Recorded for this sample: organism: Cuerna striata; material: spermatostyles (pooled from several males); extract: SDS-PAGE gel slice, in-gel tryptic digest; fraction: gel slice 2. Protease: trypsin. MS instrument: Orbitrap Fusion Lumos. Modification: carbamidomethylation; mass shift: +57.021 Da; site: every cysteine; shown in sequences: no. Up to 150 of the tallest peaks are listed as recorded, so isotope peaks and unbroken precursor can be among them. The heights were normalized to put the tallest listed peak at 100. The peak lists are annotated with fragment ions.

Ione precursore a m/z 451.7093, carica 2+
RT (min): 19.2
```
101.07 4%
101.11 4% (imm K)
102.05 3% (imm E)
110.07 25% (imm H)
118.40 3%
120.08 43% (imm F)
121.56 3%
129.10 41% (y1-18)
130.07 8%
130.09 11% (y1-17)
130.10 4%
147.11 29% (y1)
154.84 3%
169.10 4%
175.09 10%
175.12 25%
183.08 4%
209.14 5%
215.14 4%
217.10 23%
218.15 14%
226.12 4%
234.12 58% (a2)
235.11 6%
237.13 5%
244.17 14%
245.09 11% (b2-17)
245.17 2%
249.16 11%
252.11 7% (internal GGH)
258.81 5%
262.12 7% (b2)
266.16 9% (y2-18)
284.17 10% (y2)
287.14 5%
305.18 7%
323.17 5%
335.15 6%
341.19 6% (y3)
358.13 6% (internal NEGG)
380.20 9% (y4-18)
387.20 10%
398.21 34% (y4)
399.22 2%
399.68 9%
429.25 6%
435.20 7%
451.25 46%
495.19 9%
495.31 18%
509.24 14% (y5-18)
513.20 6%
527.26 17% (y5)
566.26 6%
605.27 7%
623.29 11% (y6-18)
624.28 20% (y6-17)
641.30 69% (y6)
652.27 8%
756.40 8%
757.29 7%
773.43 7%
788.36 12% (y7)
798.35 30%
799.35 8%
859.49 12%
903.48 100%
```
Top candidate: NFNEGGHK
Confidence: high
Mods: none | Theoretical neutral mass: 901.4042 Da | Precursor error: -0.2 ppm | Share of listed intensity explained: 48% | From protein: Uncharacterized protein (g.21870, A0A1B6G7T5) | Position in protein: 265-272